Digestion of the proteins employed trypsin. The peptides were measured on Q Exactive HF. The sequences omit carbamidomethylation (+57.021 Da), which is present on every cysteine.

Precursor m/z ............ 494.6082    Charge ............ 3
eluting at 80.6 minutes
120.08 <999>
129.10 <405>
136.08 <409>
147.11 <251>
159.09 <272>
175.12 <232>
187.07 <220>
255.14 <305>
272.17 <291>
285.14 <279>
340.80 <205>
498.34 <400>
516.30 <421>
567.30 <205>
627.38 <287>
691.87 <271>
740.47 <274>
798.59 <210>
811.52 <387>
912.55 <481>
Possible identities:
1) VGEFHTALELLPR - 99%
Modified residues: none
Formula: C68H108N18O19
Monoisotopic mass: 1480.8038 Da
Cleavages seen: 8 of 12
Measured neutral mass: 1480.803 Da
Order not shown by the fragments: G2-H5
Fragment matches:
120.08 immonium F
912.55 y8
516.30 y9-H2O++
129.10 a2
498.34 y4
811.52 y7
255.14 y2-NH3
272.17 y2
627.38 y5
285.14 internal FH
740.47 y6
691.87 y12++
175.12 y1
187.07 internal GE